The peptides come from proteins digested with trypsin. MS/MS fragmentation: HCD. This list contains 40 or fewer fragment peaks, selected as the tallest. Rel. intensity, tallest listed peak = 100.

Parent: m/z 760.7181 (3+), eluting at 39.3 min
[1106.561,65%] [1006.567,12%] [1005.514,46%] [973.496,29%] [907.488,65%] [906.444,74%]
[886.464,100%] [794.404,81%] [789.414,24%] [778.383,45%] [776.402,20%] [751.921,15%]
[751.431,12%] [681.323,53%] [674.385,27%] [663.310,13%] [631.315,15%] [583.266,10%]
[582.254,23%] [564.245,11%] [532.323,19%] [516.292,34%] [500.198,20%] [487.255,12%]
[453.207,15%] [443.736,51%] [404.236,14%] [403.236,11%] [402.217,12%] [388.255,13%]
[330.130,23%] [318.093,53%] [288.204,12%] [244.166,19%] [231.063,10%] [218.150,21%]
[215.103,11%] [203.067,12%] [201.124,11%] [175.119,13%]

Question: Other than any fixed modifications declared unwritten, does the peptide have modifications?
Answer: No, nothing to report.

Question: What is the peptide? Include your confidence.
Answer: {"EVSHEVIIVDDASPDGTQGIAK": "99%"}

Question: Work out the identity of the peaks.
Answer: a2 at 201.124, DD-28 internal at 203.067, VD internal at 215.103, y2 at 218.150, DD internal at 231.063, VDD internal at 330.130, y4 at 388.255, y9^2+ at 443.736, b4 at 453.207, y10^2+ at 487.255, b5-18 at 564.245, b5 at 582.254, b6-18 at 663.310, y7 at 674.385, b6 at 681.323, b7-18 at 776.402, y8 at 789.414, b7 at 794.404, y9 at 886.464, b8 at 907.488, y10 at 973.496, b9 at 1006.567

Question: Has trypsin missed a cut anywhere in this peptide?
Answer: Missed cleavages: none.

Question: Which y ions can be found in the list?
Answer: y2, y4, y7, y8, y9 and y10.

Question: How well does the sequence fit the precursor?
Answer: The m/z calculates to 760.7166, so the error is +1.9 ppm.

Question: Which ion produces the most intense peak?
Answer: The peak at m/z 886.464 is y9: the last 9 residues (PDGTQGIAK), charge 1+.